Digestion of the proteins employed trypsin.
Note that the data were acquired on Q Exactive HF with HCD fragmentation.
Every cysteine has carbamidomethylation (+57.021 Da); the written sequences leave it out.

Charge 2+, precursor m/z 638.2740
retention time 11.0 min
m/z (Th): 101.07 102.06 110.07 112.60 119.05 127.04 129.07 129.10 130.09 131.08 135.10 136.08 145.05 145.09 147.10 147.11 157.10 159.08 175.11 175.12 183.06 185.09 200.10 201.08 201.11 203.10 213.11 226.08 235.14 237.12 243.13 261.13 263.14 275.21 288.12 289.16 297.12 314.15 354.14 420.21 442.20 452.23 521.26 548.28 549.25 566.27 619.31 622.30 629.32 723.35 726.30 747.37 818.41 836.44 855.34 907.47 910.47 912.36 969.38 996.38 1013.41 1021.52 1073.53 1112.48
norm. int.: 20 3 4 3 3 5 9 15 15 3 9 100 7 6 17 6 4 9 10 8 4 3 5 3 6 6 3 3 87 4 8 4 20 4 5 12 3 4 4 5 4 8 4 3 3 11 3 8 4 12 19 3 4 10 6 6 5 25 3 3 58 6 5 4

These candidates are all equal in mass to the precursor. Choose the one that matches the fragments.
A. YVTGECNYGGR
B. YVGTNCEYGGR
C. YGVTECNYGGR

A, namely YVTGECNYGGR.

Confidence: 99%
Fragment assignments:
175.12	y1
289.16	y3
452.23	y4
726.30	y6
855.34	y7
912.36	y8
1013.41	y9
1112.48	y10
263.14	b2
549.25	y5-NH3
996.38	y9-NH3
969.38	b8-H2O
235.14	a2
131.08	internal TG-CO
159.08	internal TG
288.12	internal TGE
102.06	immonium E
136.08	immonium Y
Further peaks fit a co-eluting peptide: QESLAQASGAASR/2 at m/z 638.32, with y6 548.28, y7 619.31, y8 747.37, y9 818.41